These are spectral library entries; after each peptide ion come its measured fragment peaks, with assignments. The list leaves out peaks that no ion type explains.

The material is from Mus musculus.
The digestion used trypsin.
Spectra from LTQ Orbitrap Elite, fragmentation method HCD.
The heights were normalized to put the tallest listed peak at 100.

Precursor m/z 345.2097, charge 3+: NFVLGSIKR
120.081 ... 42% imm F; 171.113 ... 8% int. LG; 175.119 ... 32% y1; 185.165 ... 25% int. VL-CO;
200.139 ... 4% y3-NH3^2+; 213.160 ... 7% int. VL; 234.124 ... 30% a2; 245.092 ... 6% b2-NH3;
252.169 ... 15% y4^2+; 271.674 ... 13% y5-H2O^2+; 280.680 ... 54% y5^2+; 303.214 ... 20% y2;
328.216 ... 14% y6-H2O^2+; 337.222 ... 100% y6^2+; 386.756 ... 14% y7^2+; 416.299 ... 9% y3;
503.331 ... 17% y4; 542.339 ... 6% y5-H2O; 543.328 ... 5% y5-NH3; 560.351 ... 100% y5;
673.435 ... 32% y6
Posterior probability: 0.99